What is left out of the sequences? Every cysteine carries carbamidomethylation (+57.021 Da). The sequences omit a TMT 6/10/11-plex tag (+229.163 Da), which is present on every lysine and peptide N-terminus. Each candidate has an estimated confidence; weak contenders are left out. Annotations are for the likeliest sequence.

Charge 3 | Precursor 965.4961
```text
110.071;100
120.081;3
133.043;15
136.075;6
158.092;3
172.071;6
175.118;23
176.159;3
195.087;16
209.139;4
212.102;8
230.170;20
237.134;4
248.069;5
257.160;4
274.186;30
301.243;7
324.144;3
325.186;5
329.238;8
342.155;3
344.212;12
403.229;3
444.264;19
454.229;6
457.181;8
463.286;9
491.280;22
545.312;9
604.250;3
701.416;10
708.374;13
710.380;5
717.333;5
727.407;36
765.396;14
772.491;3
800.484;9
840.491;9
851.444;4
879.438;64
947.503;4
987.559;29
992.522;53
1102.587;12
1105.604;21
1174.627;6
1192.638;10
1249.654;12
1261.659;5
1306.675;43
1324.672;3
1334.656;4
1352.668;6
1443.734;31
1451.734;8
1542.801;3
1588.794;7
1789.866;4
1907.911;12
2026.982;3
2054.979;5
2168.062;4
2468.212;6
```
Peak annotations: 110.071 immonium H; 120.081 immonium F; 133.043 immonium C(cam); 136.075 immonium Y; 158.092 y1-17; 172.071 internal-GN; 175.118 y1; 195.087 internal-HG; 209.139 internal-VH-28; 212.102 internal-PN; 230.170 tag ion; 237.134 internal-VH; 248.069 internal-SC; 257.160 y2-17; 274.186 y2; 301.243 a1; 325.186 internal-LPN; 329.238 b1; 342.155 internal-HGF; 403.229 y3; 444.264 b2; 454.229 internal-PNLE; 457.181 internal-HGFD; 545.312 b3; 708.374 b4; 710.380 y6-17; 727.407 y6; 765.396 b5; 840.491 y7; 851.444 a6; 879.438 b6; 987.559 y8; 992.522 b7; 1102.587 y9; 1105.604 b8; 1174.627 b9-18; 1192.638 b9; 1249.654 y10; 1306.675 y11; 1324.672 a10; 1334.656 b10-18; 1352.668 b10; 1443.734 y12; 1451.734 b11; 1542.801 y13; 1588.794 b12; 1789.866 y15; 1907.911 b15; 2026.982 a16; 2054.979 b16; 2168.062 b17
What it could be:
1. VDTYGNILSCVHGFDFLPNLEVR | very high, 99%
PTMs: only the fixed ones
Formula: C128[13C]4H201N32[15N]O38S
Monoisotopic mass: 2893.4636 Da
Precursor mass error: +1.0 ppm
Intensity explained: 89%
Source protein: Cytosolic purine 5'-nucleotidase (NEMVEDRAFT_v1g179376, A7RLG5)
Position in protein: 104-126
Neutral mass: 2893.466 Da
Stretches of unproven order: P18-L20

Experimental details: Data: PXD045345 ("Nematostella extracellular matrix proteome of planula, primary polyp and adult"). This one is from Nematostella vectensis. Proteins were digested with trypsin. Data acquired on Q Exactive.